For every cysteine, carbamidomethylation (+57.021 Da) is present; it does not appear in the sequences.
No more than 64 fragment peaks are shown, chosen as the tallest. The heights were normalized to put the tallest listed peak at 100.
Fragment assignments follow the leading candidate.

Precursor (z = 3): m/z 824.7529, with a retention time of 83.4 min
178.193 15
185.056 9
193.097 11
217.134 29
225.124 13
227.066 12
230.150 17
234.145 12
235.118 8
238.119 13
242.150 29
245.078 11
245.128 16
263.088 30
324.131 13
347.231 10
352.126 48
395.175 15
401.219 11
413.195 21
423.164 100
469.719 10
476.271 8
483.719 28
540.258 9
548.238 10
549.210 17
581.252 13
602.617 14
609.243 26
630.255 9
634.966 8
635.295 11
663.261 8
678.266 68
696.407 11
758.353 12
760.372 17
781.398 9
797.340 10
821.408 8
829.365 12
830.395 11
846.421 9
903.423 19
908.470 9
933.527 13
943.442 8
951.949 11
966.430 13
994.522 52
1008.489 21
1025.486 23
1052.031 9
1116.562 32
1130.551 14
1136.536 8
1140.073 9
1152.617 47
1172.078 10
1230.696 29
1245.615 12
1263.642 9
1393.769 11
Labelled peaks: y6 696.407, y10 1152.617, y12 +LQ 1393.769, b3 +FQH 413.195, b7 829.365, b8 +H 966.430, b8++ 483.719, b9++ +I 540.258, y11-NH3 1263.642
Best match: FQHPSTMHILQPMDIHVELAK
Estimated probability: 90%
Runners-up: none
Chemical formula: C111H174N30O30S2 | Theoretical neutral mass: 2471.2454 Da | Precursor error: -3.4 ppm | Share of listed intensity explained: 14% | Cleavages seen: 6 of 20 | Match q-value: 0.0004 | Source protein: Intermembrane lipid transfer protein VPS13C (VPS13C, Q709C8) | Protein positions: 772-792 | Species: Homo sapiens
Probably mixed in: IQEDPSLCGDKPSISAVTVELSK [z=3] - y2 234.145, b2 242.150, y3 347.231, y4 476.271, y9 933.527, y12 1230.696

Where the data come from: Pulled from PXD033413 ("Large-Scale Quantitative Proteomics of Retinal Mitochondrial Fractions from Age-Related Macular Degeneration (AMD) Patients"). The sample originates from Homo sapiens. Sample details: material: retinal pigment epithelium, organelle-enriched fraction; clinical group: early AMD (Minnesota Grading System stage 2). The peptides come from proteins digested with trypsin. The measurements were made on Orbitrap Fusion Lumos.